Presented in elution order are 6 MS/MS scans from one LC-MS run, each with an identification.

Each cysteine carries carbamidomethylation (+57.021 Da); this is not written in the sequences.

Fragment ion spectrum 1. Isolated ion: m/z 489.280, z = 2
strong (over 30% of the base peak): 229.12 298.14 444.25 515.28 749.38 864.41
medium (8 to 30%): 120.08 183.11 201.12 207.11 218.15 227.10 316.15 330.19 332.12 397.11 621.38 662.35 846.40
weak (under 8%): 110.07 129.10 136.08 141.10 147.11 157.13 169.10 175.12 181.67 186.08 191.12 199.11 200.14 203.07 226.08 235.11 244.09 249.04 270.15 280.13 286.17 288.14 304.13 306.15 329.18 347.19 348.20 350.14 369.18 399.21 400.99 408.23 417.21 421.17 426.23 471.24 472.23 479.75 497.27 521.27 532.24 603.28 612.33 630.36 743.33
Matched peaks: y1 at 175.12, y5 at 621.38, b2 at 244.09, b2-H2O at 226.08, a3 at 329.18, immonium H at 110.07
Proposed peptides:
1) ENLPVIHR (90%)
Calculated monoisotopic mass: 976.5454 Da
Bond coverage: 3 of 7
Protein: Bifunctional apolipoprotein N-acyltransferase/polyprenol monophosphomannose synthase (ppm1, O53493)
Precursor neutral mass: 976.545 Da
Likely interfering peptide: LDSFAPEAK [z=2] - y1 at 147.11, y2 at 218.15, b2 at 229.12, b3 at 316.15, y3 at 347.19, y4 at 444.25, y5 at 515.28, y6 at 662.35, y7 at 749.38, y8 at 864.41

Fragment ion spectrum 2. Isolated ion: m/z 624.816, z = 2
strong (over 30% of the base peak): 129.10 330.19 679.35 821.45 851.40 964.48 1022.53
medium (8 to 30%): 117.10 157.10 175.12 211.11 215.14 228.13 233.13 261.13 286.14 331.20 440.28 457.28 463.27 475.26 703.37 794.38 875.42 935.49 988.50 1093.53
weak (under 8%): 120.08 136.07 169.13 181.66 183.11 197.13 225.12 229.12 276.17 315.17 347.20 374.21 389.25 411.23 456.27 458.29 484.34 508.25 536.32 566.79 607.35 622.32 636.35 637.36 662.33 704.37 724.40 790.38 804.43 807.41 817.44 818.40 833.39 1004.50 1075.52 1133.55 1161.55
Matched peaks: y1 at 175.12, y3 at 331.20, y7 at 703.37, y8 at 818.40, y9 at 875.42, y10 at 988.50, b2 at 261.13, b3 at 374.21, y6-NH3^2 at 315.17, b2-CH4SO at 197.13, a2 at 233.13
Proposed peptides:
1) M[Oxidation]LLGDGTVDGVR (90%)
Calculated monoisotopic mass: 1247.6180 Da
Bond coverage: 6 of 11
Protein: Protein Rv1367c (Rv1367c, P9WLZ3)
Precursor neutral mass: 1247.617 Da
Likely interfering peptide: VQSNPSTFLTR [z=2] - b2 at 228.13, y2 at 276.17, y3 at 389.25, y4 at 536.32, y5 at 637.36, y6 at 724.40, y7 at 821.45, y8 at 935.49, y9 at 1022.53

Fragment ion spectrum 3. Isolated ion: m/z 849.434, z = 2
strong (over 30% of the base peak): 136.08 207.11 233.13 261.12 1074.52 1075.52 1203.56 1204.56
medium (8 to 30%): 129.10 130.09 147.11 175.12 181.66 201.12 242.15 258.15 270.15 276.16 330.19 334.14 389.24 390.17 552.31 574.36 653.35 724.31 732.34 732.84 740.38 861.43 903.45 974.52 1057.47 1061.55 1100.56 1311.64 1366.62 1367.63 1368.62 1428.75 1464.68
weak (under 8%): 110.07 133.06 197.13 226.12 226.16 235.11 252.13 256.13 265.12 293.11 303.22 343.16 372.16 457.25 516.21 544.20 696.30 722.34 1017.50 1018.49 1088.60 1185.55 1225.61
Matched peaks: y1 at 147.11, y5 at 574.36, y8 at 861.43, y9 at 974.52, y10 at 1061.55, y12 at 1311.64, b2 at 201.12, y1-H2O at 129.10, y1-NH3 at 130.09, b3-H2O at 270.15, internal-SIG at 258.15, immonium Y at 136.08
Proposed peptides:
1) ISSVSYSIGDDSQLVK (90%)
Calculated monoisotopic mass: 1696.8519 Da
Bond coverage: 7 of 15
Protein: Probable conserved lipoprotein LpqG (lpqG, I6X7X3)
Precursor neutral mass: 1696.853 Da
Likely interfering peptide: AYPYEGNYSTYLEK [z=2] - b2 at 235.11, y2 at 276.16, y3 at 389.24, y4 at 552.31, y5 at 653.35, y6 at 740.38, y7 at 903.45, y10 at 1203.56, y11 at 1366.62

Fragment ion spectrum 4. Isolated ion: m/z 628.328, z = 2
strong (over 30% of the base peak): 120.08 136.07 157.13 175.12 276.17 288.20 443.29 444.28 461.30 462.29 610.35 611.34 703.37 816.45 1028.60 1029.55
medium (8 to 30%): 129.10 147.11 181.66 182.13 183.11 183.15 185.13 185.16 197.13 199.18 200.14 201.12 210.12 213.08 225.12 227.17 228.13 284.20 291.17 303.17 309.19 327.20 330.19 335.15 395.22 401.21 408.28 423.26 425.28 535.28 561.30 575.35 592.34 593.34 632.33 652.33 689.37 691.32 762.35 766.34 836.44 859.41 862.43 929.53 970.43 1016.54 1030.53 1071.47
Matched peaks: y1 at 175.12, y2 at 335.15, y6 at 691.32, y7 at 762.35, b4 at 395.22
Proposed peptides:
1) [Gln->pyro-Glu]-QAVIVAAGLDCR (90%)
Calculated monoisotopic mass: 1254.6391 Da
Bond coverage: 5 of 11
Protein: Putative S-adenosyl-L-methionine-dependent methyltransferase Rv1896c (Rv1896c, P9WFH7)
Precursor neutral mass: 1254.641 Da

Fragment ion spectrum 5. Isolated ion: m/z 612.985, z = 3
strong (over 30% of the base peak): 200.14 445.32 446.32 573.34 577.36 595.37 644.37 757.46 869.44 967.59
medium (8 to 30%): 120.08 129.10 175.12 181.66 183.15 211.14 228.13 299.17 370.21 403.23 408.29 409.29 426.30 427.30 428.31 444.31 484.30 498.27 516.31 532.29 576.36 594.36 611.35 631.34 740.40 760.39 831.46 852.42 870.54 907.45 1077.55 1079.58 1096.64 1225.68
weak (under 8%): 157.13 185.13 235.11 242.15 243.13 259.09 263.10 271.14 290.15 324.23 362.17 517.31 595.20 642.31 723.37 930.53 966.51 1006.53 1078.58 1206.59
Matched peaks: y7 at 907.45, y8 at 1006.53, b6 at 631.34, b7 at 760.39, b10 at 1077.55, b11 at 1206.59, a2 at 129.10, immonium F at 120.08
Proposed peptides:
1) GVDFVIEAVFENQELK (90%)
Calculated monoisotopic mass: 1835.9305 Da
Bond coverage: 6 of 15
Protein: Probable fatty oxidation protein FadB (fadB, O53872)
Precursor neutral mass: 1835.933 Da
Likely interfering peptide: NLAAQIEEPILAGLIDR [z=3] - y1 at 175.12, b2 at 228.13, y2 at 290.15, b3 at 299.17, b4 at 370.21, y3 at 403.23, b5 at 498.27, y4 at 516.31, y5 at 573.34, b6 at 611.35, y6 at 644.37, y7 at 757.46, b8 at 869.44, y8 at 870.54, y9 at 967.59, y10 at 1096.64, y11 at 1225.68

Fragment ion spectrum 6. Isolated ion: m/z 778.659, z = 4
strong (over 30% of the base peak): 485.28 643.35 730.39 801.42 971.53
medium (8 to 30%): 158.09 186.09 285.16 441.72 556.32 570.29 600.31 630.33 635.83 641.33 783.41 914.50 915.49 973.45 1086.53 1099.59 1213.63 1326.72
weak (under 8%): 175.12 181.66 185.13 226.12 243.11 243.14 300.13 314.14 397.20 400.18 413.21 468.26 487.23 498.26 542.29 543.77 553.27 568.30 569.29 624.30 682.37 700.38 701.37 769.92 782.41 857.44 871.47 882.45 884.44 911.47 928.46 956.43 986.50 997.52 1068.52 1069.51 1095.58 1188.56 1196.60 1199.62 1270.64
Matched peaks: y1 at 175.12, y4 at 485.28, y4^2 at 243.14, y5 at 556.32, y6 at 643.35, y7 at 730.39, y8 at 801.42, y9 at 914.50, y10 at 971.53, y11 at 1099.59, y12 at 1213.63, y13 at 1326.72, b2 at 186.09, b3 at 285.16, b4 at 400.18, b6 at 570.29, b7 at 641.33, b10 at 973.45, b11 at 1086.53, b12 at 1199.62, b13 at 1270.64, y4-NH3 at 468.26, y8-H2O at 783.41, y12-NH3 at 1196.60, b7-NH3 at 624.30, b11-H2O at 1068.52, b11-NH3 at 1069.51, a2 at 158.09, a6 at 542.29, internal-LA at 185.13, internal-NQ at 243.11, internal-NQG at 300.13, internal-LNQG at 413.21
Proposed peptides:
1) NAVDGLATCALLAATETLLNQGLASSAPNVR (99%)
Calculated monoisotopic mass: 3110.6030 Da
Bond coverage: 20 of 30
Protein: Aspartate aminotransferase (Rv3722c, O69689)
Precursor neutral mass: 3110.607 Da

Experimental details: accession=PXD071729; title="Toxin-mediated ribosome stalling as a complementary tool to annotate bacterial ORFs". Organism(s): Mycobacterium tuberculosis H37Rv. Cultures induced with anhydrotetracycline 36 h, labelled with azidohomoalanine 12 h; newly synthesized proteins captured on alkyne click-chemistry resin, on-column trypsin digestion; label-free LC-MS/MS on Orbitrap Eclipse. Enzymatic digestion was performed using trypsin. Data were collected on Orbitrap Eclipse.